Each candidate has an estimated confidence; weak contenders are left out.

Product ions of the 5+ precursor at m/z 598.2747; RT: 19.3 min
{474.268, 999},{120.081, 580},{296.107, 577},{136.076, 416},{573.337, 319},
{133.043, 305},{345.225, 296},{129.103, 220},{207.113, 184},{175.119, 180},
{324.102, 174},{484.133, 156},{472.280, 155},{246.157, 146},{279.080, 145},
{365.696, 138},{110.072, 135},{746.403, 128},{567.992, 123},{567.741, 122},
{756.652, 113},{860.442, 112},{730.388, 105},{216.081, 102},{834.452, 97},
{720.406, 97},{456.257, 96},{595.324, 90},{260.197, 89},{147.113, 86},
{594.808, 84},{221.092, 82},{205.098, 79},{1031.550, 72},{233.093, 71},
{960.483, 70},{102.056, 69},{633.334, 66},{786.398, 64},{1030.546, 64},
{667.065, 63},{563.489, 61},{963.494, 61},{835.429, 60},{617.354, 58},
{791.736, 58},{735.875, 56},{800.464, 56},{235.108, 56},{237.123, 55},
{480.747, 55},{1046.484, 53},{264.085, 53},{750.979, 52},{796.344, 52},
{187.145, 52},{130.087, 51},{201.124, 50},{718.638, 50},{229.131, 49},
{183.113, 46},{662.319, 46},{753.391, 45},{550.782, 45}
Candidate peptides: {"C(+57.02)YC(+57.02)MTDDKVDKTLEQHENFVEVAR": "99%"}
Formula: C125H195N35O44S3; Precursor mass error: +3.7 ppm; Share of listed intensity explained: 62%; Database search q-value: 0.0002; Precursor neutral mass: 2986.337 Da; Order not fixed by the main ion series: C1-Y2, T5-K11, L13-Q15
Annotated peaks:
102.056,imm E
110.072,imm H
120.081,imm F
133.043,a1
136.076,imm Y
175.119,y1
229.131,y2-NH3
246.157,y2
296.107,a2
324.102,b2
345.225,y3
456.257,y4-H2O
472.280,int(KTLE)
474.268,y4
484.133,b3
550.782,y9(2+)
573.337,y5
718.638,b17(3+)
720.406,y6
735.875,y12(2+)
756.652,b18(3+)
786.398,y13(2+)
791.736,y20(3+)
834.452,y7
963.494,y8

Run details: enzyme=trypsin. Spectrometer: Q Exactive Plus.